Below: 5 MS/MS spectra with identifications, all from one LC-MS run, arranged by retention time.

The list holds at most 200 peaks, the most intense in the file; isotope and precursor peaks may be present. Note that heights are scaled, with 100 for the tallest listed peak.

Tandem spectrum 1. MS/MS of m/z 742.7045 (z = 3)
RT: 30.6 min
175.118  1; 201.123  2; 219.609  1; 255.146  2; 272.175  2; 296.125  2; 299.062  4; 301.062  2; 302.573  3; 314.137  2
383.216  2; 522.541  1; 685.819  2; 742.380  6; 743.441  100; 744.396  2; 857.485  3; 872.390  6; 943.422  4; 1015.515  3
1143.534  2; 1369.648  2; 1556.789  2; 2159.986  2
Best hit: TKENTAVIPESLASTDADHAR
Estimated probability: 0.90
PTMs: none | Error: -0.3 ppm | Share of listed intensity explained: 18% | From protein: Uncharacterized protein (ASPBRDRAFT_141046, A0A1L9V0J0) | Stretches of unproven order: T1-V7, P9-E10, S11-L12, S14-D18, H19-A20
Annotation: 175.118: y1 | 383.216: y3 | 872.390: y8 | 943.422: y9 | 1143.534: y11 | 1369.648: y13 | 744.396: b7 | 857.485: b8 | 201.123: internal SL | 296.125: internal PES-18 | 314.137: internal PES

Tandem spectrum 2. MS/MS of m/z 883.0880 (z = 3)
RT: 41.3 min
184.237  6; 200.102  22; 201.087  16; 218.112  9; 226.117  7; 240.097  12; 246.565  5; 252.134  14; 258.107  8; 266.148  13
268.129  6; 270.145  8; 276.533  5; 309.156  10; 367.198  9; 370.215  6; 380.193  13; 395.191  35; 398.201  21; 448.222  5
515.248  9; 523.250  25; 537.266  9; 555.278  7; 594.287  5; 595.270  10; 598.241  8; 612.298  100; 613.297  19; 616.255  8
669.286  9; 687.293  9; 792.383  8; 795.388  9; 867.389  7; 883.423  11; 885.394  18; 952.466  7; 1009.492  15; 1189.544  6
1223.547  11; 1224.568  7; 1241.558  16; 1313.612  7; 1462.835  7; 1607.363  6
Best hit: ATAEGGEAPTPSTAPATQPAGTAPPAEQA
Estimated probability: 0.90
PTMs: none | Error: +0.5 ppm | Share of listed intensity explained: 77% | From protein: RRM domain-containing protein (ASPBRDRAFT_43218, A0A1L9UJI4) | Stretches of unproven order: A1-E7, P9-T10, P11-A14, P15-Q18, P19-A23, P25-E27, Q28-A29
Annotation: 218.112: y2 | 515.248: y5 | 612.298: y6 | 1009.492: y11 | 616.255: b7 | 687.293: b8 | 885.394: b10 | 1241.558: b14 | 200.102: y2-18 | 201.087: y2-17 | 594.287: y6-18 | 595.270: y6-17 | 226.117: b3-18 | 598.241: b7-18 | 669.286: b8-18 | 867.389: b10-18 | 1223.547: b14-18 | 240.097: internal EQ-18 | 252.134: internal APT-18 | 258.107: internal EQ | 266.148: internal APP | 270.145: internal APT | 367.198: internal APTP | 395.191: internal PPAE | 398.201: internal PATQ | 523.250: internal PPAEQ | 555.278: internal PTPSTA | 613.297: y6 M+1

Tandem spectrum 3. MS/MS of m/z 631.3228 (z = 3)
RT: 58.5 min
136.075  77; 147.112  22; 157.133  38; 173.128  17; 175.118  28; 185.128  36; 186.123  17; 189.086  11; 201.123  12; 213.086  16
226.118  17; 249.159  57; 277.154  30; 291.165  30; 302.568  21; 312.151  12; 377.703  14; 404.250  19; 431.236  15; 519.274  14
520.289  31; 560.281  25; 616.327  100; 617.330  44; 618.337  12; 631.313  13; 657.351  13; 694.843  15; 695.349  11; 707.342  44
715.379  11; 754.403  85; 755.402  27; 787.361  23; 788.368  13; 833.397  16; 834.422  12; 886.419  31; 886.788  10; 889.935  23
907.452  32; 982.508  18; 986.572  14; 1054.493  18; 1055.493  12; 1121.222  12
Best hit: IASDRDEVVSLFEQGAR
Estimated probability: 0.99
PTMs: none | Error: +1.6 ppm | Share of listed intensity explained: 29% | From protein: Bifunctional cytochrome P450/NADPH--P450 reductase (ASPBRDRAFT_43434, A0A1L9UK10) | Stretches of unproven order: S3-E7, S10-L11, Q14-A16
Annotation: 175.118: y1 | 431.236: y4 | 560.281: y5 | 707.342: y6 | 907.452: y8 | 889.935: y16^2 | 185.128: b2 | 787.361: b7 | 886.419: b8 | 1054.493: b10-18 | 157.133: a2 | 788.368: b7 M+1 | 1055.493: b10-18 M+1
Likely co-fragmented peptide: LAEQKFDLDDVPDLSGK [z=3] - 147.112: y1 | 291.165: y3 | 404.250: y4 | 519.274: y5 | 616.327: y6

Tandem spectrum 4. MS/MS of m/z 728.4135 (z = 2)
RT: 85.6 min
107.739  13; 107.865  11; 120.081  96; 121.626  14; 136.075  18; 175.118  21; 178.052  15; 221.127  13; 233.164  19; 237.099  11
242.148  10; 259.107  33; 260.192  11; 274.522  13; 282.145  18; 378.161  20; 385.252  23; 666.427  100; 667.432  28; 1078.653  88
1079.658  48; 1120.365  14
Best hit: (ac)-SFTPTTLPALPLR
Estimated probability: 0.90
PTMs: acetylation on the N-terminus | Error: -0.6 ppm | Share of listed intensity explained: 72% | From protein: SnoaL-like domain-containing protein (ASPBRDRAFT_592329, A0A1L9UGU8) | Stretches of unproven order: S1-T3, P4-L7, P8-L10, P11-L12
Annotation: 175.118: y1 | 385.252: y3 | 666.427: y6 | 1078.653: y10 | 378.161: b3 | 259.107: b2-18 | 120.081: F immonium | 667.432: y6 M+1 | 1079.658: y10 M+1

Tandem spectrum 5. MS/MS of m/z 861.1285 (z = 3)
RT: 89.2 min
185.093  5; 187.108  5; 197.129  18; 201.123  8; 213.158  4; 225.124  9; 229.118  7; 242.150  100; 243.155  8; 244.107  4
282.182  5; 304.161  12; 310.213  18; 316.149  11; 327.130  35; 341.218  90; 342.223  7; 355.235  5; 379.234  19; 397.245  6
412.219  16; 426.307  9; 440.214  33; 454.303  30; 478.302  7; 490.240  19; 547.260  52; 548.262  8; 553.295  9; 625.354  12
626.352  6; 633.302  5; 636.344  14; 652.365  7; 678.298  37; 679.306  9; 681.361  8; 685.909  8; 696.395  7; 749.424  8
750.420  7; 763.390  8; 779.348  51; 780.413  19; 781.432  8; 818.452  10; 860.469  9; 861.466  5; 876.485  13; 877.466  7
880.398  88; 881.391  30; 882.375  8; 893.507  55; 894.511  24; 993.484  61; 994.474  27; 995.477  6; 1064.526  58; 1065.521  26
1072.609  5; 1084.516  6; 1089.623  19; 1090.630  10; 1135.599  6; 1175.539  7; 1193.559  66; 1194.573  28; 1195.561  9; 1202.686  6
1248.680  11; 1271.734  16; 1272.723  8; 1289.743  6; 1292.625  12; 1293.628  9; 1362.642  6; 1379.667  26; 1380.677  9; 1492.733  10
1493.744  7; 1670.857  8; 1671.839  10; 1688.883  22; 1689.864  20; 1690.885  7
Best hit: LQVLPDNIPVLSVEALTTMGWER
Estimated probability: 0.99
PTMs: none | Error: +0.6 ppm | Share of listed intensity explained: 78% | From protein: Transketolase (ASPBRDRAFT_194499, A0A1L9UPI5) | Stretches of unproven order: L1-Q2, P5-N7, P9-V10, E22-R23
Annotation: 304.161: y2 | 490.240: y3 | 547.260: y4 | 678.298: y5 | 779.348: y6 | 880.398: y7 | 993.484: y8 | 1064.526: y9 | 1193.559: y10 | 1292.625: y11 | 1379.667: y12 | 1492.733: y13 | 1688.883: y15 | 242.150: b2 | 341.218: b3 | 454.303: b4 | 780.413: b7 | 893.507: b8 | 1089.623: b10 | 1289.743: b12 | 1175.539: y10-18 | 1362.642: y12-17 | 1670.857: y15-18 | 1671.839: y15-17 | 225.124: b2-17 | 763.390: b7-17 | 876.485: b8-17 | 1072.609: b10-17 | 1271.734: b12-18 | 426.307: a4 | 187.108: internal SV | 197.129: internal PV | 201.123: internal LS | 213.158: internal VL | 229.118: internal VE | 244.107: internal GW | 310.213: internal VLP | 316.149: internal SVE | 327.130: internal PDN | 397.245: internal PVLS | 440.214: internal LPDN | 625.354: internal PVLSVE | 243.155: b2 M+1 | 342.223: b3 M+1 | 548.262: y4 M+1 | 679.306: y5 M+1 | 894.511: b8 M+1 | 1065.521: y9 M+1 | 1090.630: b10 M+1 | 1293.628: y11 M+1 | 1380.677: y12 M+1 | 1493.744: y13 M+1

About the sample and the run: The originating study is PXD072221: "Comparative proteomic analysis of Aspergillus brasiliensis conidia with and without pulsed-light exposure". Organism(s): Aspergillus brasiliensis CBS 101740. Conditions of this sample: strain: CBS 101740; material: conidia; treatment: pulsed light; dose: 1.24 J/cm2. Digested with trypsin. Mass spectrometer: Q Exactive HF.